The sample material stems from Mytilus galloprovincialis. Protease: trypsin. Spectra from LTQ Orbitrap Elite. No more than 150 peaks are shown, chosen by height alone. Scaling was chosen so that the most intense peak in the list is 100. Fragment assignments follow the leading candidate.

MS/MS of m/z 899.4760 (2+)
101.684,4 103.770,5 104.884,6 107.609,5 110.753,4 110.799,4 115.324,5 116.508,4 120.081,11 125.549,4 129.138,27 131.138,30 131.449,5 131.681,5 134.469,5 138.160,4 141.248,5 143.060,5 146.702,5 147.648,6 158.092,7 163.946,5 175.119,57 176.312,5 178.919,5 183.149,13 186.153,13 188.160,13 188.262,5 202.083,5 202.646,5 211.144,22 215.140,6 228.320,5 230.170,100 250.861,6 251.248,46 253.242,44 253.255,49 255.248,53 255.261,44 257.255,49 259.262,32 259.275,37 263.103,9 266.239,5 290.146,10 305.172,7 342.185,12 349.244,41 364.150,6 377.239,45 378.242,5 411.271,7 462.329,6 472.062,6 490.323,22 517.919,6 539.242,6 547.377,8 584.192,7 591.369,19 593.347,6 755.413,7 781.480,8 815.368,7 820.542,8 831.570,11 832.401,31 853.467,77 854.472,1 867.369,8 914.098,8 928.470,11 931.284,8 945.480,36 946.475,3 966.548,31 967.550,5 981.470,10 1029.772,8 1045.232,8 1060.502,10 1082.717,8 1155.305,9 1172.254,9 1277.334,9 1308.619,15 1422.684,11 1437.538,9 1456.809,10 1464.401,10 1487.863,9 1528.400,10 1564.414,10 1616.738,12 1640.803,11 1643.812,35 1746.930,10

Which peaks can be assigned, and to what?
y_1 +R (175.12) | y_2 +D (290.15) | y_7 (832.40) | y_8 +L (945.48) | y_9 +D (1060.50) | y_11 +TF (1308.62) | b_1 +(+229.16)-F (377.24) | b_2 +L (490.32) | b_3 +T (591.37) | b_5 +FD (853.47) | b_6 +L (966.55) | y_1-NH3 (158.09) | y_7-NH3 (815.37) | a_1 (349.24) | a_2 (462.33) | internal PLM (342.19) | internal TFD (364.15) | imm. F (120.08) | cleaved tag (230.17) | reporter ion (129.14) | reporter ion (131.14) | b_1+i (378.24) | b_5+i (854.47) | y_8+i (946.48) | b_6+i (967.55)

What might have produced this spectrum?
  (+229.16)-FLTFDLPLMSNDR | 99%

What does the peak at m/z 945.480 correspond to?
m/z 945.480 is due to y_8, that is, the last 8 residues (LPLMSNDR), charge 1+.

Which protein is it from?
CUB domain-containing protein (MGAL_10B025430, A0A8B6HQM2), residues 155 to 167.

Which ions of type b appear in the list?
b1, b2, b3, b5 and b6.

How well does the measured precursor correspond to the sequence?
The m/z calculates to 899.4740, so the error is +2.3 ppm.